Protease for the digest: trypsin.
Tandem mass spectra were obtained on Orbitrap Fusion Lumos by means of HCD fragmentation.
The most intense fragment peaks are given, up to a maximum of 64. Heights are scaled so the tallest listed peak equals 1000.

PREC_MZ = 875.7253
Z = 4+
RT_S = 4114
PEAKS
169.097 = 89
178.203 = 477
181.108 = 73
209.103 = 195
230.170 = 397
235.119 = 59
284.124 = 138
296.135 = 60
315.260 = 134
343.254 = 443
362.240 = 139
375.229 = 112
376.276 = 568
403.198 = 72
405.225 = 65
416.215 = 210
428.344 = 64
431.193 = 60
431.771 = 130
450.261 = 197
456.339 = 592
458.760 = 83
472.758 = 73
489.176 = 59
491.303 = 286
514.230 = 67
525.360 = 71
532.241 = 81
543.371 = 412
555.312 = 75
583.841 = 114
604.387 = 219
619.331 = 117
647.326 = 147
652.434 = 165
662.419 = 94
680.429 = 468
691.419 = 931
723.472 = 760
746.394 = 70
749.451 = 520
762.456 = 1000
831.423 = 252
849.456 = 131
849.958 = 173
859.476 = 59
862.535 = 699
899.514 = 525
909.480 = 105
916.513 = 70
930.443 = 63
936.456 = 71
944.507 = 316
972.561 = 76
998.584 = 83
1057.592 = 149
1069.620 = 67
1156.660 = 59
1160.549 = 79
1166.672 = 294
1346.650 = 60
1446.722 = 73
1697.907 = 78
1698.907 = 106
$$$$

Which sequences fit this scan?
[+229.1629]-LLSHC[+47.9847]LLVTLASHHPADFTPAVHASLDK[+229.1629]
Reliability: 90%

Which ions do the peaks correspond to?
169.097: internal PA, 181.108: internal HA-CO, 209.103: internal HA, 230.170: whole tag, 235.119: internal HP, 284.124: internal PAD, 296.135: internal ASH, 315.260: a1, 343.254: b1, 376.276: y1, 405.225: internal PAVH, 416.215: b5^2+, 428.344: a2, 431.193: internal PADF, 450.261: y6^2+, 456.339: b2, 472.758: b6^2+, 489.176: internal LSHC[+47.9847], 491.303: y2, 525.360: b3-H2O, 532.241: internal PADFT, 543.371: b3, 583.841: y9^2+, 604.387: y3, 652.434: a4, 662.419: b4-H2O, 680.429: b4, 691.419: y4, 762.456: y5, 831.423: b5, 849.456: y14^2+, 849.958: y14^2+ iso1, 899.514: y6, 909.480: y15-NH3^2+, 916.513: a6, 944.507: b6, 998.584: y7, 1057.592: b7, 1069.620: y8, 1156.660: b8, 1166.672: y9, 1697.907: y14, 1698.907: y14 iso1

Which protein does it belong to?
Hemoglobin subunit alpha (Hba, P01942), residues 101 to 128 (not unique: other genes encoding it, 5).

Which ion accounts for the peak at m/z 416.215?
Identity of m/z 416.215: b5^2+ - the first 5 residues (LLSHC), charge 2+.

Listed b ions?
b1, b2, b3, b4, b5, b6, b7 and b8.